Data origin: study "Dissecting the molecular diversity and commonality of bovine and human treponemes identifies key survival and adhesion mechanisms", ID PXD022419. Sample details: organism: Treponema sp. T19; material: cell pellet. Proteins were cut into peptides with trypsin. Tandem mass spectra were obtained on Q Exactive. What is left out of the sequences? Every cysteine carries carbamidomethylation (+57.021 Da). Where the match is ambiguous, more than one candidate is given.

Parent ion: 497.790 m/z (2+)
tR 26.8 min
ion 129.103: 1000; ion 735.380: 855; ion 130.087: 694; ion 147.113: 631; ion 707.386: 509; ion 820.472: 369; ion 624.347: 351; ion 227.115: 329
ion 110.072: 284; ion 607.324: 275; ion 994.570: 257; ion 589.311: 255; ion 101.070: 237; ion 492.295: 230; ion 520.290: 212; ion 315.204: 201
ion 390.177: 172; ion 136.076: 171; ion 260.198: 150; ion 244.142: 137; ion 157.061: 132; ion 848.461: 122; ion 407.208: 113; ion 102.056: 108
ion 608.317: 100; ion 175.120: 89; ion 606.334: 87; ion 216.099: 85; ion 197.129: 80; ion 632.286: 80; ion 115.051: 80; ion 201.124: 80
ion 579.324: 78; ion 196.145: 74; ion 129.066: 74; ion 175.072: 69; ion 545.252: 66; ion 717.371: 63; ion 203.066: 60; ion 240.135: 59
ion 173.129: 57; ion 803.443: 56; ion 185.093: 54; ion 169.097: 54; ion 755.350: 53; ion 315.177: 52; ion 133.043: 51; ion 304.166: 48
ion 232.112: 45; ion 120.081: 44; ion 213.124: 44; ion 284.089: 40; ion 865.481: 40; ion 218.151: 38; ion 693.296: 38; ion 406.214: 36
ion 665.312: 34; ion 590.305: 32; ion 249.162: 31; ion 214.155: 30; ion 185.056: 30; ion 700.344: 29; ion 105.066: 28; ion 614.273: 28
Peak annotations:
y1-H2O: 129.103
b6: 735.380
y1-NH3: 130.087
y1: 147.113
a6: 707.386
a7: 820.472
b2-NH3: 227.115
b5: 607.324
prec: 994.570
b5-H2O: 589.311
a4: 492.295
b4: 520.290
b3-NH3: 390.177
Y immonium: 136.076
y2: 260.198
b2: 244.142
b7: 848.461
b3: 407.208
internal-SQ: 216.099
internal-LS: 201.124
a5: 579.324
b6-H2O: 717.371
internal-LS-CO: 173.129
b5++: 304.166
Proposed sequence: SRYLSQLK, near certain
Modifications: none
Theoretical neutral mass: 993.5607 Da
Share of listed intensity explained: 69%
Backbone bonds with an ion: 6 of 7
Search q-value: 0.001
Protein: Flagellar filament outer layer protein FlaA (HMPREF9195_00014, A0AA87NNU0)
Order not shown by the fragments: S1-R2